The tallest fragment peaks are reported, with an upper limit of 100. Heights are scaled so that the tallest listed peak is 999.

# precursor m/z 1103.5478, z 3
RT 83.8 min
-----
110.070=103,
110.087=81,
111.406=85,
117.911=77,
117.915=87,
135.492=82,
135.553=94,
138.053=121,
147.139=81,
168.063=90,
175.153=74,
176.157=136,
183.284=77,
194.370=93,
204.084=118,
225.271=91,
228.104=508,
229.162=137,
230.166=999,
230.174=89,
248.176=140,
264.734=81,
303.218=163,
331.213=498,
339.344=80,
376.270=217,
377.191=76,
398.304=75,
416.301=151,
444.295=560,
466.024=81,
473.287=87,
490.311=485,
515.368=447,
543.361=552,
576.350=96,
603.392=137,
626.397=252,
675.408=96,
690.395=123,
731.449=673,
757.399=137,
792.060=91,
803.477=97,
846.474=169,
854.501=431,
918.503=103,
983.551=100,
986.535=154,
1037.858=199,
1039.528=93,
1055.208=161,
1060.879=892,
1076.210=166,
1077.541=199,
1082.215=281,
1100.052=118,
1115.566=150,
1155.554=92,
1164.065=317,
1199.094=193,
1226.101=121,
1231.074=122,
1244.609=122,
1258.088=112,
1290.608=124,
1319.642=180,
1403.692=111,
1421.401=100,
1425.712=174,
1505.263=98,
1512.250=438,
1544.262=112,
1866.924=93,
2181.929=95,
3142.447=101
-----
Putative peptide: [TMT6plex]-TLVM[Oxidation]LDEQGEQLERIEEGM[Oxidation]DQINK[TMT6plex] 90%
Molecular formula: C133[13C]8H236N34[15N]2O50S2
Matched intensity: 51%
From protein: Synaptosomal-associated protein 25 (Snap25, P60879)
Observed mass: 3307.622 Da
Order not fixed by the main ion series: E7-M19
Explained peaks: 230.166 -> whole tag, 731.449 -> y4, 444.295 -> b2, 543.361 -> b3, 331.213 -> b1, 490.311 -> y2, 515.368 -> a3, 854.501 -> b6-CH4SO, 1082.215 -> p-CH4SO+++, 626.397 -> b4-CH4SO, 376.270 -> y1, 1425.712 -> b11-CH4SO, 846.474 -> y5, 303.218 -> a1, 986.535 -> y7-CH4SO, 416.301 -> a2, 1115.566 -> y8-CH4SO, 603.392 -> y3, 1290.608 -> y9-H2O, 690.395 -> b4, 1244.609 -> y9-CH4SO, 1403.692 -> y10-H2O, 918.503 -> b6, 983.551 -> b7-CH4SO, 803.477 -> b5, 473.287 -> y2-NH3

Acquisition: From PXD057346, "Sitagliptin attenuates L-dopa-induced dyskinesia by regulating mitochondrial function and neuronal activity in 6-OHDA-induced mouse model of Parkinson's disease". The origin of the sample is Mus musculus. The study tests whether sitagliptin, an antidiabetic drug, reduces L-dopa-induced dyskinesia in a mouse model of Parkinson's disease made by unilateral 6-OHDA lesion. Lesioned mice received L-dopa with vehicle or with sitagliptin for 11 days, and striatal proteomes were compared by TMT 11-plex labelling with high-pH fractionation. Conditions of this sample: run type: fraction series; material: striatum; mixed conditions: vehicle + L-dopa and sitagliptin + L-dopa; fraction: fraction 11. Enzyme used for proteolysis: trypsin. Instrument and fragmentation method: Orbitrap Exploris 240, HCD.